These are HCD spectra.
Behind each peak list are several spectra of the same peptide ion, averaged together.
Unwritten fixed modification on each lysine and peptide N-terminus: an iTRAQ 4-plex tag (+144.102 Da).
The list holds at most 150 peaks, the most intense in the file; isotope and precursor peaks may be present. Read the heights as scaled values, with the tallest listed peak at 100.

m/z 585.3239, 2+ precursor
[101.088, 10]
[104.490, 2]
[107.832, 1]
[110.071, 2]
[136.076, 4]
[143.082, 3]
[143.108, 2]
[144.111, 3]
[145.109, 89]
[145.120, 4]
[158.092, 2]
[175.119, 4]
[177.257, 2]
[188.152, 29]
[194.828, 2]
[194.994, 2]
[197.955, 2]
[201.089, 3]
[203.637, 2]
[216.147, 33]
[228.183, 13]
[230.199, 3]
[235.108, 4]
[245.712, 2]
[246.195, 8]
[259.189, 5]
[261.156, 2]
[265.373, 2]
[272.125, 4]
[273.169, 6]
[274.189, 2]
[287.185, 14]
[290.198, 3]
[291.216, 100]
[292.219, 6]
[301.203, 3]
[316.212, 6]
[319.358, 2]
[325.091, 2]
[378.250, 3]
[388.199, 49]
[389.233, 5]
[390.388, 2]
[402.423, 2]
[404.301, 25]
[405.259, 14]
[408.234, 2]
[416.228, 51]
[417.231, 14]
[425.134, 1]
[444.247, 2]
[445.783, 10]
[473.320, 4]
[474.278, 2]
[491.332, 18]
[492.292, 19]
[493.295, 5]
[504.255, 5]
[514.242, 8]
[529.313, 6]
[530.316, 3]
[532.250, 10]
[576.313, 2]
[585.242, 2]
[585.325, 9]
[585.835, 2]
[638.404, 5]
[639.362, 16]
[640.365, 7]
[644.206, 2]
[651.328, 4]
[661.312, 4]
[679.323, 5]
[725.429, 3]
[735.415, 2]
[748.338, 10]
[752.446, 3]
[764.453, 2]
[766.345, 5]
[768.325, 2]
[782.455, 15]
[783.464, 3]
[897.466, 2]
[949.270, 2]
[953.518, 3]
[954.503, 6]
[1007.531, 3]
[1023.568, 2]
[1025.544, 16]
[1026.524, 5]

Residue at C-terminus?
The residue is lysine (K).

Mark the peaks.
* 291.216 = y1+ +K
* 404.301 = y2+ +L
* 491.332 = y3+ +S
* 638.404 = y4+ +F
* 725.429 = y5+ +S
* 782.455 = y6+ +G
* 954.503 = y8+ +GD
* 216.147 = b1+ +A
* 273.169 = b2+ +G
* 388.199 = b3+ +D
* 532.250 = b5+ +GS
* 679.323 = b6+ +F
* 766.345 = b7+ +S
* 274.189 = y1-NH3+
* 473.320 = y3-H2O+
* 514.242 = b5-H2O+
* 661.312 = b6-H2O+
* 748.338 = b7-H2O+
* 188.152 = a1+
* 504.255 = a5+
* 651.328 = a6+
* 585.325 = prec++
* 235.108 = int SF
* 145.109 = intact tag
* 292.219 = y1+ 13C
* 585.835 = prec++ 13C
* 783.464 = y6+ 13C

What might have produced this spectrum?
AGDGSFSLK
Confidence: very strong

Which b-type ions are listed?
b1, b2, b3, b5, b6 and b7.

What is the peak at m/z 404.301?
The annotation at m/z 404.301 is y2+, which stands for the last 2 residues (LK), charge 1+.

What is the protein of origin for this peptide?
Glutathione reductase, chloroplastic (EMB2360, P42770), residues 330 to 338.

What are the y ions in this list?
y1, y2, y3, y4, y5, y6 and y8.